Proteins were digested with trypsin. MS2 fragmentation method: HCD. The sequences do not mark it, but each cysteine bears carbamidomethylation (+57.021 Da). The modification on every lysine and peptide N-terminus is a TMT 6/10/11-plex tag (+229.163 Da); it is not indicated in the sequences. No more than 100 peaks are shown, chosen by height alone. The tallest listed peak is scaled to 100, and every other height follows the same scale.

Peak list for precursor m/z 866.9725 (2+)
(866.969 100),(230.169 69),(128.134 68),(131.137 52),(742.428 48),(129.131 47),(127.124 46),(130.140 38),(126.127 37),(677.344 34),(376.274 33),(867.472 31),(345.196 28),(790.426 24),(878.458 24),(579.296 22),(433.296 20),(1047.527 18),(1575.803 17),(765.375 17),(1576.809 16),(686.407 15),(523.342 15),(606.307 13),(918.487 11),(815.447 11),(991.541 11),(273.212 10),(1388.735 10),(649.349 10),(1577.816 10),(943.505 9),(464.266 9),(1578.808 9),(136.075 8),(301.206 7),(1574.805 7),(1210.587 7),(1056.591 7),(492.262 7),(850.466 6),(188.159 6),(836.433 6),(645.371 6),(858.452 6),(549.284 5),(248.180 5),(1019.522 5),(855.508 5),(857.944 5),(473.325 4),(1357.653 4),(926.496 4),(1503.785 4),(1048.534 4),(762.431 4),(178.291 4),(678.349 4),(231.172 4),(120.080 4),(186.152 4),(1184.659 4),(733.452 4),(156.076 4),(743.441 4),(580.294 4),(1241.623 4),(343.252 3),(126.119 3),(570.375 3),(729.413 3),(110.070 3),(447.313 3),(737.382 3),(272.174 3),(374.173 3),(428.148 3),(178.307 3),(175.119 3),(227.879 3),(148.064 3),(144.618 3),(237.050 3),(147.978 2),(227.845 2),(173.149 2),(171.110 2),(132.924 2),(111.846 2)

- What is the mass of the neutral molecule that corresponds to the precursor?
  Neutral mass = 2 × (m/z − 1.00728) = 1731.930 Da.

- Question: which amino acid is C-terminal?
  K = lysine.

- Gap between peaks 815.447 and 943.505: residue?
  Gap: 128.058 | Match: glutamine (Q) | Residue mass: 128.059

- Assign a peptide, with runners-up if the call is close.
  DFGGAIQEYFK (0.99)

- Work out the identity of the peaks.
  376.274 is y1 | 523.342 is y2 | 686.407 is y3 | 815.447 is y4 | 943.505 is y5 | 1056.591 is y6 | 1388.735 is y10 | 345.196 is b1 | 492.262 is b2 | 549.284 is b3 | 606.307 is b4 | 677.344 is b5 | 790.426 is b6 | 918.487 is b7 | 1047.527 is b8 | 1210.587 is b9 | 1357.653 is b10 | 464.266 is a2 | 649.349 is a5 | 762.431 is a6 | 858.452 is prec-NH3++ | 866.969 is prec++ | 120.080 is imm F | 136.075 is imm Y | 230.169 is tag ion | 126.119 is tag reporter | 126.127 is tag reporter | 127.124 is tag reporter | 128.134 is tag reporter | 129.131 is tag reporter | 130.140 is tag reporter | 131.137 is tag reporter | 231.172 is tag ion M+1 | 678.349 is b5 M+1 | 867.472 is prec++ M+1 | 1048.534 is b8 M+1
Likely also present: AYDWLIPPDGK, charge 2, m/z 866.99; its peaks: 433.296 is y2 | 579.296 is b3 | 645.371 is y4 | 742.428 is y5 | 765.375 is b4 | 855.508 is y6 | 878.458 is b5 | 991.541 is b6